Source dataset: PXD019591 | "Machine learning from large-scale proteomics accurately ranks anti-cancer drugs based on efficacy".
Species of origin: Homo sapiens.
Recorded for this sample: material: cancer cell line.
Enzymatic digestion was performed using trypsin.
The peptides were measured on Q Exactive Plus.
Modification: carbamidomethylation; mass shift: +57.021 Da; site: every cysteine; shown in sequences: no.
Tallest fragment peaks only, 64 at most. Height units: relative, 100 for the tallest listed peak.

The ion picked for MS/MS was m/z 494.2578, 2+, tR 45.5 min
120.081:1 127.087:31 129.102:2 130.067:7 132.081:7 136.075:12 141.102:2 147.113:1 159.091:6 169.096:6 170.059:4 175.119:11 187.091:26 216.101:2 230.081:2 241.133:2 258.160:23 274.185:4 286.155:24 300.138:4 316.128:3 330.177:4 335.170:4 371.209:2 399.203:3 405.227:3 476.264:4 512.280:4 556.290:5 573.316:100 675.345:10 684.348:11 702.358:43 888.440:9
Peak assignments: [(141.102, "int PA-CO"), (159.091, "Imm-W"), (169.096, "int PA"), (175.119, "y1"), (258.160, "a2"), (274.185, "y2"), (286.155, "b2"), (300.138, "int PAM"), (316.128, "int WE"), (399.203, "int PAMV"), (405.227, "y3"), (476.264, "y4"), (556.290, "y5-NH3"), (573.316, "y5"), (684.348, "y6-H2O"), (702.358, "y6"), (888.440, "y7")]
Candidate: VWEPAMVR
ID confidence: 99%
Close rivals: none close
Mods: none; Formula: C45H70N12O11S; Bond coverage: 7 of 7; Organism: Homo sapiens; Measured neutral mass: 986.501 Da; Residues the ladder does not order: none